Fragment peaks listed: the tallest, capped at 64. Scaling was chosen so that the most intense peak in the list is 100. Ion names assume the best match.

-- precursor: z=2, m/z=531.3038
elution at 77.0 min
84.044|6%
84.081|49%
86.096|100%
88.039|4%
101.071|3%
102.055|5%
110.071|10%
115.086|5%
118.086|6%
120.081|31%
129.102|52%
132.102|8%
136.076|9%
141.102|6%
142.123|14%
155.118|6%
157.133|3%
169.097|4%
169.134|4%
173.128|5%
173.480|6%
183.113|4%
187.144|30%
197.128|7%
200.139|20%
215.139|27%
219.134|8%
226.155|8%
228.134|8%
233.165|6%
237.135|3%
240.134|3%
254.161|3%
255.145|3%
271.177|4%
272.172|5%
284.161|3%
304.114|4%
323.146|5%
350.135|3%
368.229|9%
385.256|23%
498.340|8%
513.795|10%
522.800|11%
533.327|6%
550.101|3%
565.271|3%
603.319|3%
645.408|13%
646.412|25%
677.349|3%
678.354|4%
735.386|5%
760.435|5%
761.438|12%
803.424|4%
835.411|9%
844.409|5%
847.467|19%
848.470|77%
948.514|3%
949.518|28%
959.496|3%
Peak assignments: 132.102 (y1); 385.256 (y3); 498.340 (y4); 645.408 (y5); 760.435 (y6); 847.467 (y7); 948.514 (y8); 215.139 (b2); 677.349 (b6); 271.177 (y2-NH3); 368.229 (y3-NH3); 197.128 (b2-H2O); 284.161 (b3-H2O); 187.144 (a2); 304.114 (int TSD); 350.135 (int SDF); 86.096 (imm L/I); 88.039 (imm D); 120.081 (imm F)
First choice: ITSDFIPRL (0.99)
Calculated mass: 1060.5917 Da
Error: +1.3 ppm
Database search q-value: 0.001
Precursor neutral mass: 1060.593 Da

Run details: Sample organism: Homo sapiens. Experimental condition: run type: fraction series; strain: SK-N-MC expressing HLA-A*02:01; material: cells; health: Ewing sarcoma; treatment: interferon gamma; dose: 100 IU/mL; time: 24 h; extract: HLA class I peptides (bb7.2 immunoprecipitation); fraction: 7. Proteolytic digestion was not part of the sample preparation. Acquisition: HCD on Orbitrap Fusion.